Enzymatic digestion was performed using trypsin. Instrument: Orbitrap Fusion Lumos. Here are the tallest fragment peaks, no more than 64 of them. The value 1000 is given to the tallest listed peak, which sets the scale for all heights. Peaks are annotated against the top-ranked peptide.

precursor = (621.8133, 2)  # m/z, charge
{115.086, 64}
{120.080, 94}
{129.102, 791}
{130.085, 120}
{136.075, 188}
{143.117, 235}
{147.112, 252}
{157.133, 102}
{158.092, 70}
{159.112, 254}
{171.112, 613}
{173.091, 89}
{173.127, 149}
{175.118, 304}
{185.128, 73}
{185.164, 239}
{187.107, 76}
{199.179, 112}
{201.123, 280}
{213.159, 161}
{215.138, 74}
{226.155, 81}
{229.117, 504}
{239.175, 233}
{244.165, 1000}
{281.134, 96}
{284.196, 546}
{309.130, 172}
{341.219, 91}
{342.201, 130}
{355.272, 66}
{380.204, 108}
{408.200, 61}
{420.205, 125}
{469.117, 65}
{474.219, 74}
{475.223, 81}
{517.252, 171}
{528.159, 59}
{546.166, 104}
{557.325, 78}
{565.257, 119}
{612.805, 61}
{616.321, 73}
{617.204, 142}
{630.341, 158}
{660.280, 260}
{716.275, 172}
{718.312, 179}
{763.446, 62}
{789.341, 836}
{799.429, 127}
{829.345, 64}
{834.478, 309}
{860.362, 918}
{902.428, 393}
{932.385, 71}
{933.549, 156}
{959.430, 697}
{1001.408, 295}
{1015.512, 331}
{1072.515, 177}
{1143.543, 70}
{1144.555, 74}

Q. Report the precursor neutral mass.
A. By the relation M = (m/z − 1.00728) × 2, M is 1241.612 Da.

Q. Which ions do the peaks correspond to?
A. 244.17 is y(2), 860.36 is y(8), 129.10 is y(1)-H2O, 959.43 is y(9), 171.11 is b(2), 284.20 is b(3), 660.28 is y(6), 147.11 is y(1), 185.16 is internal IV-CO, 143.12 is a(2), 1072.52 is y(10), 213.16 is internal IV, 130.09 is y(1)-NH3, 157.13 is internal AI-CO, 226.16 is y(2)-H2O, 1144.56 is y(11)+i, 474.22 is y(4), 185.13 is internal AI, 1143.54 is y(11), 612.81 is precursor-H2O²⁺

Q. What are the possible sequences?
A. VAIVAEGEDDPK (near certain)

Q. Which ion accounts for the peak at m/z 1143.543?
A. The ion observed at m/z 1143.543 is y(11). It represents the last 11 residues (AIVAEGEDDPK), charge 1+.

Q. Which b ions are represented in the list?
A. b2 and b3.